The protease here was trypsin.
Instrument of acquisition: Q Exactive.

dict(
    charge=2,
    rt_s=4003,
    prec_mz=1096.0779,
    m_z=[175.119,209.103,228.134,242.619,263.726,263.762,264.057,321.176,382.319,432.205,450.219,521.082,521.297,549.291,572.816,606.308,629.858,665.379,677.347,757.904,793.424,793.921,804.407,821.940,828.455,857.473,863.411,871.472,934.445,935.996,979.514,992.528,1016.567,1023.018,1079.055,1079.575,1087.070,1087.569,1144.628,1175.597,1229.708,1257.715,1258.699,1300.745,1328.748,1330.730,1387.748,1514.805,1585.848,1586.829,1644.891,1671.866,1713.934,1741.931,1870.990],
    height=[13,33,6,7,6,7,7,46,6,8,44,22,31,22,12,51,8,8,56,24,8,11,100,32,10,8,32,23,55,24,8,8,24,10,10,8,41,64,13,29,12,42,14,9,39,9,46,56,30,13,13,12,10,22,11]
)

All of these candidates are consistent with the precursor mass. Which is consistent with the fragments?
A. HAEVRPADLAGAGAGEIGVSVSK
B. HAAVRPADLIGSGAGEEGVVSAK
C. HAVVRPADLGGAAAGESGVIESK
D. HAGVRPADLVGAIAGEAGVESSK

HAGVRPADLVGAIAGEAGVESSK, labeled D. Count of matched b and y ions: 3 for A, 2 for B, 7 for C and 28 for D.

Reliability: 99%
Matched peaks:
b2 209.103
internal AGV 228.134
y3 321.176
y4-H2O 432.205
y4 450.219
b5 521.297
y5 549.291
b12²⁺ 572.816
y6 606.308
y7 677.347
b16²⁺ 757.904
b17²⁺ 793.424
b17²⁺ iso1 793.921
b8 804.407
b18²⁺ 821.940
y9 863.411
b19²⁺ 871.472
y10 934.445
b20²⁺ 935.996
b21²⁺ 979.514
b10 1016.567
b22²⁺ 1023.018
p-H2O²⁺ 1087.070
p-NH3²⁺ 1087.569
b12 1144.628
y13 1175.597
a13 1229.708
b13 1257.715
a14 1300.745
b14 1328.748
y15 1387.748
b16 1514.805
b17 1585.848
a19 1713.934
b19 1741.931
b20 1870.990